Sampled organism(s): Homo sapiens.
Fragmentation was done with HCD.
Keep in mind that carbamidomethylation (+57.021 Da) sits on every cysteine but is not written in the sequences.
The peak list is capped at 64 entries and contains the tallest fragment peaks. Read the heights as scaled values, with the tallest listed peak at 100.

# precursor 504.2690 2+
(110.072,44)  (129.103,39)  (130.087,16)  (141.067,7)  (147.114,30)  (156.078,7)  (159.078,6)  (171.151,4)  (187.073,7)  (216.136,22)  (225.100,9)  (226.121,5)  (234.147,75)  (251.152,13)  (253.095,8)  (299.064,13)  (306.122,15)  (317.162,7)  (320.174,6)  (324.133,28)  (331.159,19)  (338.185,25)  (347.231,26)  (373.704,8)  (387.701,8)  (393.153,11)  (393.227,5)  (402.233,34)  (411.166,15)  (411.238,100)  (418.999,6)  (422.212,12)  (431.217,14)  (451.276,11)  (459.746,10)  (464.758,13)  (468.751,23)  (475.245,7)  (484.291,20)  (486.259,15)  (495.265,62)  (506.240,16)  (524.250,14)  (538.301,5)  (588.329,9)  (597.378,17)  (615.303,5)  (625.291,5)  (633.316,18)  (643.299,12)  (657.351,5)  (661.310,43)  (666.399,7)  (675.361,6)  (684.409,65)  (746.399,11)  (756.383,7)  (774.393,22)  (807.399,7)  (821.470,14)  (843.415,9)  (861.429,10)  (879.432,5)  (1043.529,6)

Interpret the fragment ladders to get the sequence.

From precursor m/z 504.2690 and charge 2+, the neutral mass comes to 1006.523 Da.

The y-ion series, read from the C-terminus, with a start of 19.018 (water plus a proton):
y1 147.114: +128.096 = K
y2 234.147: +87.033 = S
y3 347.231: +113.084 = L/I
y4 484.291: +137.060 = H
y5 597.378: +113.087 = L/I
y6 684.409: +87.031 = S
y7 821.470: +137.061 = H
MH+ minus the last y ion: 186.06 = a gap consistent with W, or A + D, or E + G

The b series is read from the N-terminus and starts from a proton (1.007):
b ion 187.073: +186.066 = a gap consistent with W, or A + D, or E + G
b ion 324.133: +137.060 = H
b ion 411.166: +87.033 = S
b ion 524.250: +113.084 = L/I
b ion 661.310: +137.060 = H
b ion 774.393: +113.083 = L/I
b ion 861.429: +87.036 = S
Last b ion to MH+ minus water: 128.09 = K

These singly charged ions give only part of the sequence: [186.066 Da]HSLHLSK. Mass does not tell L from I, so L stands for either.

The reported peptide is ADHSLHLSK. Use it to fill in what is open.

186.066 Da is AD, whose residues add up to 186.064.
Its calculated mass is 1006.520 Da, and the precursor gives 1006.523.

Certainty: high
Ions assigned:
411.238  y7 2+
234.147  y2
684.409  y6
495.265  p-H2O 2+
110.072  immonium H
661.310  b6
129.103  y1-H2O
402.233  y7-H2O 2+
147.114  y1
324.133  b3
347.231  y3
338.185  internal HSL
468.751  y8 2+
216.136  y2-H2O
774.393  b7
484.291  y4
331.159  b6 2+
633.316  a6
597.378  y5
130.087  y1-NH3
506.240  b5-H2O
306.122  b3-H2O
411.166  b4
524.250  b5
821.470  y7
431.217  b8 2+
251.152  internal LH
643.299  b6-H2O
422.212  b8-H2O 2+
746.399  a7
393.153  b4-H2O
459.746  y8-H2O 2+
861.429  b8
225.100  internal HS
843.415  b8-H2O
253.095  internal DH
387.701  b7 2+
187.073  b2
666.399  y6-H2O
756.383  b7-H2O
475.245  internal HSLH
320.174  internal HSL-H2O
159.078  a2